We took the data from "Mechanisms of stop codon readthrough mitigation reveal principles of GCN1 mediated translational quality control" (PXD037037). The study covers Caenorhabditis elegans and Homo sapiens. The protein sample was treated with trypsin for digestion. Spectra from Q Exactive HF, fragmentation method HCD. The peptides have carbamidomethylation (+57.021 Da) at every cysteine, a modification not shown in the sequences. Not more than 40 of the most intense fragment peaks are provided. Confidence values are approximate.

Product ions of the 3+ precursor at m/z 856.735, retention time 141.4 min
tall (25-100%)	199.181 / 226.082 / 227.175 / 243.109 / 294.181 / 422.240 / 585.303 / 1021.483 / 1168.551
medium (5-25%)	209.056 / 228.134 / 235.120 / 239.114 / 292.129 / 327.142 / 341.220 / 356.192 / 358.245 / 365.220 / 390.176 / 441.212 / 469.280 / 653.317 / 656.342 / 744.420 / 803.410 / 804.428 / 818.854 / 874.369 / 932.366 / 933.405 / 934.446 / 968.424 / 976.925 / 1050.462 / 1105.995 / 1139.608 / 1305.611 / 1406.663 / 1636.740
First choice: LLNQFSTQDDTHFSMFAYGAFK
ID confidence: 0.99
Lower-ranked matches: none close
Modifications: none
Molecular formula: C118H166N28O35S
Calculated monoisotopic mass: 2567.1791 Da
Backbone bonds with an ion: 18 of 21
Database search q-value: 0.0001
Organism: Caenorhabditis elegans
Order not shown by the fragments: F21-K22
Labelled peaks: 199.18 (a2); 243.11 (int(NQ)); 227.18 (b2); 294.18 (y2); 422.24 (y4); 1168.55 (y10); 1021.48 (y9); 585.30 (y5); 656.34 (y6); 976.93 (y17 2+); 803.41 (y7); 341.22 (b3); 1050.46 (y18 2+); 1305.61 (y11); 933.41 (y16 2+); 390.18 (int(NQF)); 228.13 (int(LN)); 934.45 (y8); 365.22 (y3); 874.37 (y15-NH3 2+); 292.13 (int(AYG)); 1406.66 (y12); 356.19 (int(LNQ)); 804.43 (b7); 653.32 (y11 2+); 239.11 (int(TH)); 1106.00 (y19-NH3 2+); 469.28 (b4); 968.42 (y17-NH3 2+); 818.85 (y14 2+)